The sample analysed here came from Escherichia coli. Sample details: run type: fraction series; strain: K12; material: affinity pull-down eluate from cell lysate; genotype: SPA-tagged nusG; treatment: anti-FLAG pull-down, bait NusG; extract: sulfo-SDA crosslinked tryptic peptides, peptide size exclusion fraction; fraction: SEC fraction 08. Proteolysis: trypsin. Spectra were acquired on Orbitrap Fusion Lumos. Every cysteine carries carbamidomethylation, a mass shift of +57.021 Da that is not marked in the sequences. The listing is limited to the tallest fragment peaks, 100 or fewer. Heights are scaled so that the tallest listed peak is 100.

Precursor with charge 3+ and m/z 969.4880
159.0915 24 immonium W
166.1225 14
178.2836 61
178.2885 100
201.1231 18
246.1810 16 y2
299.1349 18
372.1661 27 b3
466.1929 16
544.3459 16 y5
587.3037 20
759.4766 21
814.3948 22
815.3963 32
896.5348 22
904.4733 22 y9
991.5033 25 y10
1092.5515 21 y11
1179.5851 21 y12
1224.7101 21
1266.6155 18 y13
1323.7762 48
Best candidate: ANWLNQLQSLLGQSSSSTSSSADQGLVK
Match confidence: 90%
Alternatives: none in contention
Formula: C122H200N36O46 | Calculated mass: 2905.4417 Da | Bond coverage: 8 of 27 | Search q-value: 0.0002 | From protein: Inner membrane protein YebE (yebE, P33218) | Species: Escherichia coli | Precursor neutral mass: 2905.442 Da | Order not fixed by the main ion series: A1-W3, L4-S15, S20-D23, Q24-L26, V27-K28